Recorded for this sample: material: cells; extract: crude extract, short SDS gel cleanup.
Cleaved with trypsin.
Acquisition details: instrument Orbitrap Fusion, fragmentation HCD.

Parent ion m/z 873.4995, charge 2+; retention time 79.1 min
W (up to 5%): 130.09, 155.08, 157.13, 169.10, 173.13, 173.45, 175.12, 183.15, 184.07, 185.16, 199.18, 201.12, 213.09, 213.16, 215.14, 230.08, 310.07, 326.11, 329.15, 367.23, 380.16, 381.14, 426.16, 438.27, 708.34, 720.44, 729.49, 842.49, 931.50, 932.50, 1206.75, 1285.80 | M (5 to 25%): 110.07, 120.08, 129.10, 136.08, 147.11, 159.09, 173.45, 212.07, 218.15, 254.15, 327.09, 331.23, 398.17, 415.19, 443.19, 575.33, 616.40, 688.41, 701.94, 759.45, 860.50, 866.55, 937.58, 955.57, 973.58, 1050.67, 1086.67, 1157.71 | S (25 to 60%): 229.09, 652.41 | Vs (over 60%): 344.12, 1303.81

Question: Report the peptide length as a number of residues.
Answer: It has 17 residues.

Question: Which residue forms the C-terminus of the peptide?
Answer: The residue is lysine (K).

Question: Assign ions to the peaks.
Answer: 110.07 (imm(H)); 129.10 (y1-H2O+); 130.09 (y1-NH3+); 147.11 (y1+); 155.08 (int. PG); 185.16 (int. VI-CO); 201.12 (y2-NH3+); 212.07 (b2-NH3+); 213.16 (int. VI); 215.14 (int. TI); 218.15 (y2+); 229.09 (b2+); 230.08 (int. ND); 254.15 (int. VPG); 326.11 (b3-H2O+); 327.09 (b3-NH3+); 329.15 (int. NDV); 331.23 (y3+); 344.12 (b3+); 367.23 (int. PGVI); 415.19 (a4+); 426.16 (b4-NH3+); 438.27 (int. PGVIA); 443.19 (b4+); 575.33 (int. PGVIAH); 616.40 (y6+); 652.41 (y13++); 701.94 (y14++); 729.49 (y7+); 759.45 (y15++); 866.55 (y8+); 937.58 (y9+); 1050.67 (y10+); 1206.75 (y12+); 1285.80 (y13-H2O+); 1303.81 (y13+)

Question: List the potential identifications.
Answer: NNDVPGVIAHIATILAK 0.99

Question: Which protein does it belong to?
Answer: D-3-phosphoglycerate dehydrogenase (serA, A0AA86DXH8, Sulfurospirillum multivorans), residues 462 to 478.

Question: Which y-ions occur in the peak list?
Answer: y1, y2, y3, y6, y7, y8, y9, y10, y12, y13, y14 and y15.